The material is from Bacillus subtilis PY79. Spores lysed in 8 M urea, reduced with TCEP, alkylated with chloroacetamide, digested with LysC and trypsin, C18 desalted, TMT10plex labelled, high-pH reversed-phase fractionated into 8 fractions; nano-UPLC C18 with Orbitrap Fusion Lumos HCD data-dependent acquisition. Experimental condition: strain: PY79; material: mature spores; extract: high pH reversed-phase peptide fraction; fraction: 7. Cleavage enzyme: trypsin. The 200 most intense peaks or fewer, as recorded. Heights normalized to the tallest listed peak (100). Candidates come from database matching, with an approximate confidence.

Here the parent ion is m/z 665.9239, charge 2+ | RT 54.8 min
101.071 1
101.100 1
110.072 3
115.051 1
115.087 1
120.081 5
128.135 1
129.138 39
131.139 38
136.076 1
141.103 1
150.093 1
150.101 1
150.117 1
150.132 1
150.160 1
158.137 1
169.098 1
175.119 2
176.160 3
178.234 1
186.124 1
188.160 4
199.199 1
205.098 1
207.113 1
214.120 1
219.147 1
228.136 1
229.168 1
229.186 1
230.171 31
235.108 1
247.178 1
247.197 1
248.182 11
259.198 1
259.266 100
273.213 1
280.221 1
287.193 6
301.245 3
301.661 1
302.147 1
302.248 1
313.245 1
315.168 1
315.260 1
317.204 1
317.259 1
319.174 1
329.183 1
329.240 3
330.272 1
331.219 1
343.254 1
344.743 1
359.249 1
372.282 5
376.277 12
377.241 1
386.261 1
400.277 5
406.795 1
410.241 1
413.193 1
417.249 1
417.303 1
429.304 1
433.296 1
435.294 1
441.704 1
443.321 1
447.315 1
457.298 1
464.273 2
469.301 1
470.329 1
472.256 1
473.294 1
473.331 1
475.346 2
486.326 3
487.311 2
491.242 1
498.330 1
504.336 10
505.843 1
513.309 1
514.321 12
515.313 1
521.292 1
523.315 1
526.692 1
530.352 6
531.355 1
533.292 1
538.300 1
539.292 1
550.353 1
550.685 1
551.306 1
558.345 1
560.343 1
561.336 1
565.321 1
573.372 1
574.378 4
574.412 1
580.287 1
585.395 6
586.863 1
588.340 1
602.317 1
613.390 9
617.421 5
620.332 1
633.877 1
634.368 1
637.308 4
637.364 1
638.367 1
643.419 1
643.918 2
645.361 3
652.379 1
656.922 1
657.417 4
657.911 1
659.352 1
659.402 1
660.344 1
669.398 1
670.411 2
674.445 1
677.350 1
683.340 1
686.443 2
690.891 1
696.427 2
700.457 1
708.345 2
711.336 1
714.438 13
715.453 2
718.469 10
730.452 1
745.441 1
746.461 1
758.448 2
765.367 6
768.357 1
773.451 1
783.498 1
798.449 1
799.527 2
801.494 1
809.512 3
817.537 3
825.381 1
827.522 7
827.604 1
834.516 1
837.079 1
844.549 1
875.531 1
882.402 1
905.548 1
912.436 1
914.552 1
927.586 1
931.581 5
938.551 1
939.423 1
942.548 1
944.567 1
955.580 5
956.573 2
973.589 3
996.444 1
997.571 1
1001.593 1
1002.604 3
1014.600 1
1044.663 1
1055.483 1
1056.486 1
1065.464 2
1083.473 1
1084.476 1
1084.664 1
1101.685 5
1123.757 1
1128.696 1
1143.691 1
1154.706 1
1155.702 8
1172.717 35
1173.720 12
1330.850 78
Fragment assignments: imm(Q) at 101.07 | tag reporter at 128.14 | tag reporter at 129.14 | tag reporter at 131.14 | tag ion at 230.17 | a1 at 259.20 | b1 at 287.19 | internal-NVT at 315.17 | y1-NH3 at 359.25 | a2 at 372.28 | y1 at 376.28 | b2 at 400.28 | a3 at 486.33 | y2-NH3 at 487.31 | y2 at 504.34 | b3 at 514.32 | a4 at 585.40 | b4 at 613.39 | y3 at 617.42 | p-H2O^2 at 656.92 | p-NH3^2 at 657.42 | a5 at 686.44 | b5-H2O at 696.43 | y4-H2O at 700.46 | b5 at 714.44 | y4 at 718.47 | y5-H2O at 799.53 | b6-H2O at 809.51 | y5 at 817.54 | b6 at 827.52 | y6-NH3 at 914.55 | a7 at 927.59 | y6 at 931.58 | b7-NH3 at 938.55 | b7 at 955.58 | y7 at 1044.66 | p at 1330.85
Peptide matches:
- [+229.1629]-GLNVTIQK[+229.1629]: 99%
Elemental formula: C54[13C]8H109N13[15N]2O16
Calculated monoisotopic mass: 1329.8386 Da
Mass error: -4.0 ppm
Share of listed intensity explained: 51%
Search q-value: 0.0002
Species: Bacillus subtilis